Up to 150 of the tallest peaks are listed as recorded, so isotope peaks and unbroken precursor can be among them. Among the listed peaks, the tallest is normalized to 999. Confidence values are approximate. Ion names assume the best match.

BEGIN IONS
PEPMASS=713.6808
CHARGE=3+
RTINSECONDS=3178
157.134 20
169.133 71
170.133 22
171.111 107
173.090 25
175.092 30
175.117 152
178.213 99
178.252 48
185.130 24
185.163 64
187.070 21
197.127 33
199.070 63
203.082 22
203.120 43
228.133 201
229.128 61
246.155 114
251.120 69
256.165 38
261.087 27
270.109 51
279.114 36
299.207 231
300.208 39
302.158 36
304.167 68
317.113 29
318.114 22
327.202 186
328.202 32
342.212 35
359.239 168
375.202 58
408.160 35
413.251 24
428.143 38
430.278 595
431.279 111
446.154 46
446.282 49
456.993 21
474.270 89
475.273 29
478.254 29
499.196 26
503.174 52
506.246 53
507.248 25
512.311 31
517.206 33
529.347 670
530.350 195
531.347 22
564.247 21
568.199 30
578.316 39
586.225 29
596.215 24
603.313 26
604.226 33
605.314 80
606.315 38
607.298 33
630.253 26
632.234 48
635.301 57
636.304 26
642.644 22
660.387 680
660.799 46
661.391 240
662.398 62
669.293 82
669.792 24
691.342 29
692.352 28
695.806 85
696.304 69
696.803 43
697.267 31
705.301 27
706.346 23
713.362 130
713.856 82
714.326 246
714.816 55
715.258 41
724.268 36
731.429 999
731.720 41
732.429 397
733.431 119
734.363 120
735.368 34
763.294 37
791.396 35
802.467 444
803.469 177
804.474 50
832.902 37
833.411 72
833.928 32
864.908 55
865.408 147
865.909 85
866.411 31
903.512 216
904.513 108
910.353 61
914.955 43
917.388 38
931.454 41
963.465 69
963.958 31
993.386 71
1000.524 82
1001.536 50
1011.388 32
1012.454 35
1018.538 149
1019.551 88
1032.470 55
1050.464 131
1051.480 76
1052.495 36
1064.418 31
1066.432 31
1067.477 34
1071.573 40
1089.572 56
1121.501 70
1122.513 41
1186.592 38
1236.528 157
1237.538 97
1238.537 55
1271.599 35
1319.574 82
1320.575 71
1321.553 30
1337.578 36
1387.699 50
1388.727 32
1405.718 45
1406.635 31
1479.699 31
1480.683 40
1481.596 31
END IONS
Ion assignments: 731.429 -> y7, 660.387 -> y6, 529.347 -> y5, 430.278 -> y4, 802.467 -> y8, 732.429 -> y7 iso1, 661.391 -> y6 iso1, 299.207 -> a4, 903.512 -> y9, 228.133 -> b3, 530.350 -> y5 iso1, 327.202 -> b4, 803.469 -> y8 iso1, 359.239 -> y3, 1236.528 -> b13, 175.117 -> y1, 1018.538 -> y10, 1050.464 -> b11, 734.363 -> b7, 733.431 -> y7 iso2, 246.155 -> y2, 431.279 -> y4 iso1, 904.513 -> y9 iso1, 171.111 -> b2, 1237.538 -> b13 iso1, 474.270 -> b5, 1000.524 -> y10-H2O, 1319.574 -> b14-H2O, 605.314 -> b6, 1320.575 -> b14-H2O iso1, 1121.501 -> b12, 304.167 -> int. GVF, 662.398 -> y6 iso2, 229.128 -> y2-NH3, 1089.572 -> y11, 1238.537 -> b13 iso2, 804.474 -> y8 iso2, 1122.513 -> b12 iso1, 1071.573 -> y11-H2O, 300.208 -> a4 iso1, 1186.592 -> y12-H2O, 606.315 -> b6 iso1, 256.165 -> int. VGV, 1337.578 -> b14, 342.212 -> y3-NH3, 408.160 -> int. FME, 735.368 -> b7 iso1, 328.202 -> b4 iso1, 512.311 -> y5-NH3, 317.113 -> int. GGSD, 475.273 -> b5 iso1, 413.251 -> y4-NH3, 185.130 -> int. AL, 318.114 -> int. MEG, 187.070 -> int. EG, 157.134 -> int. AL-CO
Putative peptide: AVGVFMEGGSDADTAAMVALAR, 99%
Chemical formula: C90H147N25O31S2 | Calculated monoisotopic mass: 2138.0136 Da | Mass error: +3.2 ppm | Intensity explained: 65% | Protein match: Uncharacterized protein (I4F81_001982, A0ACC3BPG3) | Residues: 436-457

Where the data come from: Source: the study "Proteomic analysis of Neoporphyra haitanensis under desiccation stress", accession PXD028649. Taxonomy: Pyropia haitanensis. Protein cleavage by trypsin. The fragmentation method was HCD, and the measurements were made on Orbitrap Fusion Lumos.